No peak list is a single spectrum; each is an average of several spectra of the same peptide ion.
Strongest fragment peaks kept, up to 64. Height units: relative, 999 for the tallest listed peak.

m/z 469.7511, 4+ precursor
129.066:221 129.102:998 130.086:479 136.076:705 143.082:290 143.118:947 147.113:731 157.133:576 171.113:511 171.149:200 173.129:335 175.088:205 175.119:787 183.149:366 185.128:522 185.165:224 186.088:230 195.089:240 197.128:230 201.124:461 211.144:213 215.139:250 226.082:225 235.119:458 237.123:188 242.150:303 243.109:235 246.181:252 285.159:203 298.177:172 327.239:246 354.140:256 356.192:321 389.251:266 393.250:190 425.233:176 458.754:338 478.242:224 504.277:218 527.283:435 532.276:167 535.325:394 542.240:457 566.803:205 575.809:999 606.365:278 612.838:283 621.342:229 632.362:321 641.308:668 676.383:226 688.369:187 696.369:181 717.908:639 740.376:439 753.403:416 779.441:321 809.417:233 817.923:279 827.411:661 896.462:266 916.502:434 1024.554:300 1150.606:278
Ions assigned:
y1 +R 175.119
y3 +TL 389.251
y4 +D 504.277
y6 +FK 779.441
y7 +H 916.502
y7(2+) 458.754
y8(2+) +H 527.283
y9 +P 1150.606
y9(2+) 575.809
y12(2+) +NQL 753.403
y13(2+) +E 817.923
b2 +AG 129.066
b3 +L 242.150
y9-18(2+) 566.803
y13-17(2+) 809.417
internal NQL 356.192
Proposed sequence: AGLENQLPHHFKDTLR (prob. 99%)
Chemical formula: C83H130N26O24
Explained intensity: 26%
Bonds covered: 10 of 15
Source protein: Cyclopropane-fatty-acyl-phospholipid synthase (cfa, P0A9H7)

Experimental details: The sample was obtained from Escherichia coli. The technique used to fragment the peptides was HCD.